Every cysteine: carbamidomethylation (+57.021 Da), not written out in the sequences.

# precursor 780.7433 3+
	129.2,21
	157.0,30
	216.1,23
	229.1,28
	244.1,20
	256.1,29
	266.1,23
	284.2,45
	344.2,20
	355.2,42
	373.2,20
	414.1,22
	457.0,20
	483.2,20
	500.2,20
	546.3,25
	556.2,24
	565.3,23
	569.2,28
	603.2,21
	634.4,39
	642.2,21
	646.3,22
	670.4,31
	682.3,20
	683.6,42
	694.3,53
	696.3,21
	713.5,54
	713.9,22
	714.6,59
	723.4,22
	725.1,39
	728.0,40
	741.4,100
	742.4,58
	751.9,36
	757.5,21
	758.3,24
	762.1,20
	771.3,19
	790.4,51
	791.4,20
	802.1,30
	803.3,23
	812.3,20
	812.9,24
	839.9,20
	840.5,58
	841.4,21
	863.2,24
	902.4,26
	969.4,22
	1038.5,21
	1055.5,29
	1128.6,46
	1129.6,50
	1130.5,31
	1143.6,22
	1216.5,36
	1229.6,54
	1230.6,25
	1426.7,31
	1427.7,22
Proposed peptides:
1) GVVNTTQQSPVSSSQVATTIAHK (confidence 0.99)
Chemical formula: C98H166N30O36 | Monoisotopic mass: 2339.2081 Da | Intensity explained: 38% | Cleavages seen: 12 of 22 | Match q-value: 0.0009 | Taxon: Trichodesmium erythraeum | Neutral mass: 2339.208 Da | Cleavage: one end was not made by the enzyme | Order not fixed by the main ion series: N4-S9, P10-V11, S14-Q15, T19-I20, H22-K23
Ions assigned:
mz,ion
284.2,y2
355.2,y3
569.2,y5
670.4,y6
741.4,y7
840.5,y8
1055.5,y10
1229.6,y12
713.5,y14^2
762.1,y22^3
157.0,b2
256.1,b3
556.2,b11^2
266.1,y2-H2O
1038.5,y10-NH3
682.3,b7-H2O
634.4,b13-H2O^2
742.4,y7+i
841.4,y8+i
1230.6,y12+i

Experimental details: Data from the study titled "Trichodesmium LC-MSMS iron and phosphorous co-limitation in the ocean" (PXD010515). The sample under study is from Trichodesmium erythraeum IMS101. Sample details: strain: IMS101. Protein digestion was performed with trypsin. The data come from Orbitrap Fusion. Fragments were measured at unit resolution, so match them within 0.5 m/z.